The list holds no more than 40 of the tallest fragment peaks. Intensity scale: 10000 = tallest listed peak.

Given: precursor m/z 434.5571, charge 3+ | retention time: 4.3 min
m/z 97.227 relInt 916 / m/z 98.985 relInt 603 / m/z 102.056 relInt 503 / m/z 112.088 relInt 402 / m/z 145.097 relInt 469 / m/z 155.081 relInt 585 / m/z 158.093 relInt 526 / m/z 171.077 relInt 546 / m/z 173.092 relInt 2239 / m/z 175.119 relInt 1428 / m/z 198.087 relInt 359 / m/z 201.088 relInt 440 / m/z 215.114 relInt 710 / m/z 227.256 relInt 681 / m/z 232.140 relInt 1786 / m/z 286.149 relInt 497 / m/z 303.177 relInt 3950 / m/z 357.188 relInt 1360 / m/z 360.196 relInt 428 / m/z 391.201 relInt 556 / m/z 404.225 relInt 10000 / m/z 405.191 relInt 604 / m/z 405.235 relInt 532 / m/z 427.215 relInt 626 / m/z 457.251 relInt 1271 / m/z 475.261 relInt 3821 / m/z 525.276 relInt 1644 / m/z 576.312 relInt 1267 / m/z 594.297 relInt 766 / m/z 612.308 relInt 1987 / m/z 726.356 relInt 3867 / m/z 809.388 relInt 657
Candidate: AERPASNTATAGR (near certain, 99%)
Error: +0.8 ppm
From protein: MotA/TolQ/ExbB proton channel family protein (MXAN_6483, Q1CYB8)
Taxon: Myxococcus xanthus
Measured neutral mass: 1300.649 Da
Order not shown by the fragments: A1-E2, P4-A5
Peak assignments: {"404.225": "y4", "303.177": "y3", "726.356": "b7", "475.261": "y5", "173.092": "a2", "612.308": "b6", "232.140": "y2", "525.276": "b5", "175.119": "y1", "357.188": "b3", "457.251": "y5-H2O", "576.312": "y6", "594.297": "b6-H2O", "215.114": "y2-NH3", "809.388": "b8-H2O", "405.191": "b8-H2O++", "158.093": "y1-NH3", "102.056": "E immonium", "286.149": "y3-NH3", "201.088": "b2", "112.088": "R-NH3 immonium"}

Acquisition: Derived from Myxococcus xanthus DK 1622. Experimental condition: strain: DK1622 derivative. Digested with trypsin. Source instrument: Q Exactive.